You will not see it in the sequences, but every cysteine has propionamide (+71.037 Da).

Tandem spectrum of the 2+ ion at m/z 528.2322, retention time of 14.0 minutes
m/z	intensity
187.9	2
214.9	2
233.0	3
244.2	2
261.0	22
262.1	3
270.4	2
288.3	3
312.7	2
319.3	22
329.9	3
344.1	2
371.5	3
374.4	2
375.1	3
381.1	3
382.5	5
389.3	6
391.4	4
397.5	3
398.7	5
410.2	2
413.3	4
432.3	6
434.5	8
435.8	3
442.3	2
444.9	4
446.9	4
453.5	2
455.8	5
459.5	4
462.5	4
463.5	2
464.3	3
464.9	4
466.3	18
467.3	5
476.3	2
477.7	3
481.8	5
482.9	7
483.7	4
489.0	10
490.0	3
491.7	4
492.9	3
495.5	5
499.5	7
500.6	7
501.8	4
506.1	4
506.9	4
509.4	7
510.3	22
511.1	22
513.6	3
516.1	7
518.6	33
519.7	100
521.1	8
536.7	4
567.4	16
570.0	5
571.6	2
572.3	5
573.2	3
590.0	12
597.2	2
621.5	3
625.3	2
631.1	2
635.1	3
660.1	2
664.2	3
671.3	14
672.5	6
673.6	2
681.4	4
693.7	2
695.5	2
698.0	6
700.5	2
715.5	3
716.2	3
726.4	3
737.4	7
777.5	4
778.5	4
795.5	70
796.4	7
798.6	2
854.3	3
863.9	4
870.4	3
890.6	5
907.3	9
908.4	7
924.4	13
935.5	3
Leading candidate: MENNTFGSR - 0.99
Chemical formula: C42H66N14O16S; Calculated monoisotopic mass: 1054.4502 Da; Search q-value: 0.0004; From protein: Helix-turn-helix domain-containing protein (CPZ25_018555, A0A4P9CC36); Location: 17-25; Taxon: Eubacterium maltosivorans
Explained peaks: {"519.7": "precursor-18^2+", "795.5": "y7", "319.3": "y3", "466.3": "y4", "567.4": "y5", "924.4": "y8", "796.4": "y7 iso1", "737.4": "b6", "467.3": "y4 iso1", "572.3": "b5-18", "681.4": "y6", "375.1": "b3"}

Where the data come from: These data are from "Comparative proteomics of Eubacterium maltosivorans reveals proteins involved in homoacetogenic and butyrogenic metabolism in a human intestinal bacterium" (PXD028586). The sample was obtained from Eubacterium maltosivorans. Recorded for this sample: material: cells; time: late exponential phase. For digestion, trypsin was used. Fragmentation was carried out by CID, with LTQ Orbitrap as the instrument. Fragment tolerance: 0.5 m/z.